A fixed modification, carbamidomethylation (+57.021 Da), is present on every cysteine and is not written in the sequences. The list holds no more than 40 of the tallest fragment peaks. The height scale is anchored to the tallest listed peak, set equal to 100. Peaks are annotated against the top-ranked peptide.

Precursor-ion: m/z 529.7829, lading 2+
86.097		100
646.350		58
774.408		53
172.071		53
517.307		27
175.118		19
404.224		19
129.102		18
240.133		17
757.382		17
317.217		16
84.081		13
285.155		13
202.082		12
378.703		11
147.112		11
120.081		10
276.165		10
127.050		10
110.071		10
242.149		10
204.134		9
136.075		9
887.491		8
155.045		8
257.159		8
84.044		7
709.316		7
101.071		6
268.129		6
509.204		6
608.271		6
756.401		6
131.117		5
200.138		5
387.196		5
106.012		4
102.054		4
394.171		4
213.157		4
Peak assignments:
y1 +R	175.12
y2 +T	276.17
y3 +Q	404.22
y4 +I	517.31
y5 +E	646.35
y6 +Q	774.41
y7 +I	887.49
b2 +GN	172.07
b3 +I	285.16
y3-NH3	387.20
y6-H2O	756.40
y6-NH3	757.38
y6-H2O 2+	378.70
b2-NH3	155.05
b3-NH3	268.13
a3	257.16
internal-IQ	242.15
immonium E-H2O	84.04
immonium L/I	86.10
immonium Q	101.07
immonium E	102.05
What it could be:
  GNIQEIQTR 0.99
Modifications: none; Formula: C43H75N15O16; Calculated monoisotopic mass: 1057.5516 Da; Intensity explained: 72%; Protein match: Ribosome-releasing factor 2, mitochondrial (Gfm2, Q8R2Q4)

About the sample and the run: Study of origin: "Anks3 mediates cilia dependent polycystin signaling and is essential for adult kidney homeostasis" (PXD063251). The sample under study is from Mus musculus. Sample conditions: strain: Pkd1 flox/flox; Pax8rtTA; TetOCre; material: primary kidney cell culture; extract: anti-Anks3 immunoprecipitate, 75 kDa gel band. Protease: trypsin. The mass spectrometer used for acquisition was Q Exactive Plus.